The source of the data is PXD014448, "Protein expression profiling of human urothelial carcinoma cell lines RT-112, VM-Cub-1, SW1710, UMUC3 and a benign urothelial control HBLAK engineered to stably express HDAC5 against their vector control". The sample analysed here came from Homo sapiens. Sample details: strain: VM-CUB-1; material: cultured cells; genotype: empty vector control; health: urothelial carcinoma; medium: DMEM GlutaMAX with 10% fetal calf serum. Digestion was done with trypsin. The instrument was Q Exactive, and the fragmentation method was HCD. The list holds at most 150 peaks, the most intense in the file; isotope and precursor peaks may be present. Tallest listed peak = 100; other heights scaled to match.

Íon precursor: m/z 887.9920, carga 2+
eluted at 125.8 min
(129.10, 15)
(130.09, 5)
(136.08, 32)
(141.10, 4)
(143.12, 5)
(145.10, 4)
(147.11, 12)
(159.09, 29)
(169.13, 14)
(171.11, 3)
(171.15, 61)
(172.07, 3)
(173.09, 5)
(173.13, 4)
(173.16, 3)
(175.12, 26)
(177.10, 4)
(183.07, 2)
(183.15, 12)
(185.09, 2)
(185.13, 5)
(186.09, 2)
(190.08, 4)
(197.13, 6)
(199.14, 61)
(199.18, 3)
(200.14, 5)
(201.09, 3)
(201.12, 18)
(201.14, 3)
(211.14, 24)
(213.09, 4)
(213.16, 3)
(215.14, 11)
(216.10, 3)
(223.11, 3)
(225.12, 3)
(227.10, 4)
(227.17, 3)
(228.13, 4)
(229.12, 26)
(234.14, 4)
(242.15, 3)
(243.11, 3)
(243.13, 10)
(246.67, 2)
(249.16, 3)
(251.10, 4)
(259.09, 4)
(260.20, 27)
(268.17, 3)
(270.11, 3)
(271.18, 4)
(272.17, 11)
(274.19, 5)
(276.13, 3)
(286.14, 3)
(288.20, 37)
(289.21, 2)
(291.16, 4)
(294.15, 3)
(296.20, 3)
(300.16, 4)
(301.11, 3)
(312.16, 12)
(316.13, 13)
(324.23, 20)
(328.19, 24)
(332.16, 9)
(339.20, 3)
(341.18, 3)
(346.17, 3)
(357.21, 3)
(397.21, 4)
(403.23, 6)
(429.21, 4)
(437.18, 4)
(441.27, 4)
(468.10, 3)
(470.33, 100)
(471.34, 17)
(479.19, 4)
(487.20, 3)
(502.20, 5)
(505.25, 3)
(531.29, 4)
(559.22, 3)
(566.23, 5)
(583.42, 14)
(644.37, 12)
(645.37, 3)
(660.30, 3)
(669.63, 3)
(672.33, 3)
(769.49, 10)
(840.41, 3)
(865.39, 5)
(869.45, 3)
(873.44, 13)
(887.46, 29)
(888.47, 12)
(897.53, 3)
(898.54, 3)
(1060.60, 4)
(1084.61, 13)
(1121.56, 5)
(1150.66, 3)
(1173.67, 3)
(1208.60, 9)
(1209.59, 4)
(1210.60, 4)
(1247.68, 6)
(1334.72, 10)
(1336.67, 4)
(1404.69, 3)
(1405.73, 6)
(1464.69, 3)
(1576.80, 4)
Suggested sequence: VVELSYWEWLPLLK, 0.99
PTMs: none | Monoisotopic mass: 1773.9705 Da | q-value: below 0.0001 | From protein: FAST kinase domain-containing protein 5, mitochondrial (FASTKD5, Q7L8L6) | Residues: 732-745 | Taxon: Homo sapiens | Neutral mass: 1773.969 Da
Ions assigned:
- y1-H2O, 129.10
- y1-NH3, 130.09
- immonium Y, 136.08
- y1, 147.11
- immonium W, 159.09
- a2, 171.15
- int LS-CO, 173.13
- int LP-CO, 183.15
- b2, 199.14
- int LL-CO, 199.18
- int LS, 201.12
- int LP, 211.14
- int EL-CO, 215.14
- int SY-CO, 223.11
- int EL-H2O, 225.12
- int LL, 227.17
- int VE, 229.12
- int EL, 243.13
- int SY, 251.10
- y2, 260.20
- int WE, 316.13
- int LPL, 324.23
- b3, 328.19
- int EWL, 429.21
- int SYW, 437.18
- b4, 441.27
- y4, 470.33
- y4 13C, 471.34
- int YWE, 479.19
- int WEW, 502.20
- int SYWE, 566.23
- y5, 583.42
- y6, 769.49
- y7, 898.54
- y8, 1084.61
- y9, 1247.68
- y10, 1334.72